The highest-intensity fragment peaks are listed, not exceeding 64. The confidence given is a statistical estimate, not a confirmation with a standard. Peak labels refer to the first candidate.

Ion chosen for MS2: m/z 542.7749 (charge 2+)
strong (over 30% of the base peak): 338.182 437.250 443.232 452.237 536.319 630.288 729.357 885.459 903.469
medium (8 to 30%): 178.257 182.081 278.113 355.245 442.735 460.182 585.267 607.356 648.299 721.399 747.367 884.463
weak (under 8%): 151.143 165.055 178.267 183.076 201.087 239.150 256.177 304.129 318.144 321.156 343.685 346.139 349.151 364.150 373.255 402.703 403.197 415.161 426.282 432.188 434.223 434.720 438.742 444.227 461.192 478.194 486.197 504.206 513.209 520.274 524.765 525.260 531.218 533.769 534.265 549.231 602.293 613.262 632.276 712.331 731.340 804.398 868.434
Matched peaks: 182.081 = y1+; 183.076 = b2-H2O+; 201.087 = b2+; 256.177 = internal-VR; 278.113 = internal-YN; 321.156 = y2-NH3+; 338.182 = y2+; 346.139 = b3-H2O+; 349.151 = internal-AYN; 355.245 = internal-VVR; 364.150 = b3+; 426.282 = internal-AVVR; 434.223 = y7-NH3++; 437.250 = y3+; 442.735 = y7++; 443.232 = b8-H2O++; 452.237 = b8++; 460.182 = b4-H2O+; 478.194 = b4+; 531.218 = b5-H2O+; 533.769 = parent-H2O++; 534.265 = parent-NH3++; 536.319 = y4+; 549.231 = b5+; 607.356 = y5+; 630.288 = b6-H2O+; 648.299 = b6+; 721.399 = y6+; 729.357 = b7-H2O+; 747.367 = b7+; 884.463 = y7+; 885.459 = b8-H2O+; 903.469 = b8+
Top candidate: EAYNAVVRY
Probability: 99%
Monoisotopic mass: 1083.5349 Da
Precursor mass error: +0.3 ppm
Matched intensity: 86%
Backbone bonds with an ion: 7 of 8
From protein: Formin-like protein 3 (FMNL3, Q8IVF7)
Protein positions: 893-901
Organism: Homo sapiens
Precursor neutral mass: 1083.535 Da

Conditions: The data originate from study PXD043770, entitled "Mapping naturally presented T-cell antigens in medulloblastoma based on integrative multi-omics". The analysed material came from Homo sapiens. Sample conditions: material: brain tumor tissue; clinical group: medulloblastoma; extract: HLA class I immunoprecipitation (W6/32). Proteolytic digestion was not part of the sample preparation. Precursors were fragmented using CID; instrument: Orbitrap Fusion Lumos.